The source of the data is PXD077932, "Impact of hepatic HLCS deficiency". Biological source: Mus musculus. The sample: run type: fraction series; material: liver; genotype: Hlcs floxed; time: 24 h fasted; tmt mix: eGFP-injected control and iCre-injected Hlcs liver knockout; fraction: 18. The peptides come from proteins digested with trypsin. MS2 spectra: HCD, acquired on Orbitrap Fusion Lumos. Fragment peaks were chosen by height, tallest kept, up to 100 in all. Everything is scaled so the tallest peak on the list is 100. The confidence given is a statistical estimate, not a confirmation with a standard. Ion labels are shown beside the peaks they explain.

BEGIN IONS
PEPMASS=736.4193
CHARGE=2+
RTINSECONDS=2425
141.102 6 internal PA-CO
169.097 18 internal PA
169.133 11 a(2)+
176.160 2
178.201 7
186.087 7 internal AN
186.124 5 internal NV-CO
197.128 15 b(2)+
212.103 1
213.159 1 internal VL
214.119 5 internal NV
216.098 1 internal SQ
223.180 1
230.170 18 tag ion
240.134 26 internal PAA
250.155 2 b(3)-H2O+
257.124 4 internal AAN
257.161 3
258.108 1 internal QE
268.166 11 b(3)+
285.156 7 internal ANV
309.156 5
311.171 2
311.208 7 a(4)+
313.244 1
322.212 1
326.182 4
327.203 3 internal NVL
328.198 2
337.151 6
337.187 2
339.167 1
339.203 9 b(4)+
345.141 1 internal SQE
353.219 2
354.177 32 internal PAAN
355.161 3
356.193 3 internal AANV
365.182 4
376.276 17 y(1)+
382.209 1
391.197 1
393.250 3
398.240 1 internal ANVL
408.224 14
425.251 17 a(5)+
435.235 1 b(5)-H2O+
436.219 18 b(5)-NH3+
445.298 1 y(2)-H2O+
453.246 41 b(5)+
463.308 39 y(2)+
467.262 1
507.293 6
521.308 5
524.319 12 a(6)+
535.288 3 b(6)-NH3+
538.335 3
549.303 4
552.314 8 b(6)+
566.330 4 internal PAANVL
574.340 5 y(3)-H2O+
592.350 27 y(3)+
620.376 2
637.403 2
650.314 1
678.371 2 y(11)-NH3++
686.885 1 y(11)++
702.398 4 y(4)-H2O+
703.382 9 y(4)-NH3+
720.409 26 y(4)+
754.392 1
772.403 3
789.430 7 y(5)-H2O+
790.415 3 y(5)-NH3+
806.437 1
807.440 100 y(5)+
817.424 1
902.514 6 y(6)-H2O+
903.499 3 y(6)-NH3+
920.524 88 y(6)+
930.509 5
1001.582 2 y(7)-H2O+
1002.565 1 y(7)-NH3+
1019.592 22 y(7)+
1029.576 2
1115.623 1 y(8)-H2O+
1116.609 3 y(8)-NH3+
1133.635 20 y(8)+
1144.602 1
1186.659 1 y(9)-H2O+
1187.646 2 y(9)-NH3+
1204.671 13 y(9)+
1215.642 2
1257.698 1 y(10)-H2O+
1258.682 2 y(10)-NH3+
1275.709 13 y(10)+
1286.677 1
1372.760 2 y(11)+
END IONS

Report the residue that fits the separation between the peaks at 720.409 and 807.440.
The residue mass of serine (S) is 87.032, which matches the gap of 87.031.

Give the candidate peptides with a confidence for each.
VPAANVLSQESK[TMT6plex]
Chance of being right: 99%

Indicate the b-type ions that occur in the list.
b2, b3, b4, b5 and b6.

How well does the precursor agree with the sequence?
m/z (calc) = 736.4195; error = -0.3 ppm.